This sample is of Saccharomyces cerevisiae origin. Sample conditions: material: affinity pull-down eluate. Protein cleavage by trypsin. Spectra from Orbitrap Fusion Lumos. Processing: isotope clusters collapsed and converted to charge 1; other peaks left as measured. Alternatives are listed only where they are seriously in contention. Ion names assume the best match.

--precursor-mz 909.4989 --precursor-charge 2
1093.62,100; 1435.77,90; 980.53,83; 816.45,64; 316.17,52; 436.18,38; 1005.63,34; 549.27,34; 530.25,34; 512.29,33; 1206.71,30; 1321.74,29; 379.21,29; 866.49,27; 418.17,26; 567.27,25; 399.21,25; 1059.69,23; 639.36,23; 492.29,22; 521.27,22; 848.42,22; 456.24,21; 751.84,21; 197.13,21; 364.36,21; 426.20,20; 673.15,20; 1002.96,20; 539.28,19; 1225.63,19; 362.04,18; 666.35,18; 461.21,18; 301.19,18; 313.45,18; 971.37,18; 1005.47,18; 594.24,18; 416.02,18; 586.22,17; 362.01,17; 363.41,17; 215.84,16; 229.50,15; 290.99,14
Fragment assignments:
y3 379.21
y4 492.29
y5 639.36
y7 866.49
y8 980.53
y9 1093.62
y10 1206.71
y11 1321.74
y12 1435.77
y14(2+) 816.45
internal PVND 426.20
internal NDLL 456.24
internal PVNDL 539.28
Call: VSPVNDLLNNIFLFGR
Assignment confidence: 0.99
Formula: C84H132N22O23
Calculated mass: 1816.9836 Da
Mass error: -0.2 ppm
Matched intensity: 43%
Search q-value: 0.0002
Protein's organism: Saccharomyces cerevisiae
Measured neutral mass: 1816.983 Da